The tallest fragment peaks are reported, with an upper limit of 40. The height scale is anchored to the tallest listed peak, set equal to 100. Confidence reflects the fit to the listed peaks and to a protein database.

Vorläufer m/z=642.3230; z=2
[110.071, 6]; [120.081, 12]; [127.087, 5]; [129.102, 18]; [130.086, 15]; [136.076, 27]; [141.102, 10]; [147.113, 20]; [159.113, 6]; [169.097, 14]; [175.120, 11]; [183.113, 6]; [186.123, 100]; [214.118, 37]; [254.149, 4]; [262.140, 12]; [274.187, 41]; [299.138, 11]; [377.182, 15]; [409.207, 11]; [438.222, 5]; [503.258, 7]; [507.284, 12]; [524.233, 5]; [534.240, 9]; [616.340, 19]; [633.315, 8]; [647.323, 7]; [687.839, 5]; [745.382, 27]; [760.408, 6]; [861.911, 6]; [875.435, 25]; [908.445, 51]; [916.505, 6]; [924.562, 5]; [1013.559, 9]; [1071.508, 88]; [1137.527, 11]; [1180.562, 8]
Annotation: 110.07 [immonium H] | 120.08 [immonium F] | 129.10 [y1-H2O] | 130.09 [y1-NH3] | 147.11 [y1] | 262.14 [y2] | 409.21 [y3] | 438.22 [b7++] | 524.23 [y4] | 534.24 [b4] | 633.32 [precursor-H2O++] | 647.32 [b5] | 760.41 [b6] | 875.44 [b7] | 1137.53 [b9]
Best match: (+27.99)-HRPDLIDFDK, probability 0.60 or none of these, probability 0.40

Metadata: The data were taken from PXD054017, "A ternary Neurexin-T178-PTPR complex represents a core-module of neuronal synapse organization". The study's record names Mus musculus and Rattus norvegicus. Experimental condition: material: brain membrane fraction; treatment: none (input membranes); method: Q Exactive HF-X, HCD top25. The sample was digested using trypsin. Peptides were fragmented with HCD.